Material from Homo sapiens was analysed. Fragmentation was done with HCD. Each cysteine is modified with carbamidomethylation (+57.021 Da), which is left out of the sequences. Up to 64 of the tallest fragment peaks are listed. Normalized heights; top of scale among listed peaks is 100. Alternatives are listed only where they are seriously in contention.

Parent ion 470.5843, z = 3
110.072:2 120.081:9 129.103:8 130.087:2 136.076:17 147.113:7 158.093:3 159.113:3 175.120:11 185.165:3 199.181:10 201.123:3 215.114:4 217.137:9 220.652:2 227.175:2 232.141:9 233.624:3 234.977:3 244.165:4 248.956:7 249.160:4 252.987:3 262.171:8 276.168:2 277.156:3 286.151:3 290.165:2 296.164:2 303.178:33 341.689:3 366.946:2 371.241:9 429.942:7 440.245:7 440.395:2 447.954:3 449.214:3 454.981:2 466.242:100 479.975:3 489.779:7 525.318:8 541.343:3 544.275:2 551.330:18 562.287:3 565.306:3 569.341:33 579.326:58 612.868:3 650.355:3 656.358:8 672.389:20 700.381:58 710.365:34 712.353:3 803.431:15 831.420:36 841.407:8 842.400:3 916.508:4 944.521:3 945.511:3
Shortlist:
1) RLTPTMMLYAGR	near certain
Modified residues: none | Formula: C61H104N18O16S2 | Error: -0.6 ppm | Bonds covered: 8 of 11 | Species: Homo sapiens | Neutral mass: 1408.731 Da
Identified fragments:
  466.242 y4
  579.326 y5
  700.381 b6
  831.420 b7
  710.365 y6
  569.341 b5
  303.178 y3
  672.389 a6
  551.330 b5-H2O
  136.076 imm(Y)
  803.431 a7
  175.120 y1
  232.141 y2
  371.241 b3
  841.407 y7
  249.160 internal LY-CO
  215.114 y2-NH3
  541.343 a5
  449.214 y4-NH3
  341.689 b6-H2O++
  158.093 y1-NH3
  286.151 y3-NH3
  277.156 internal LY
  233.624 y4++
  290.165 y5++
  276.168 b5-H2O++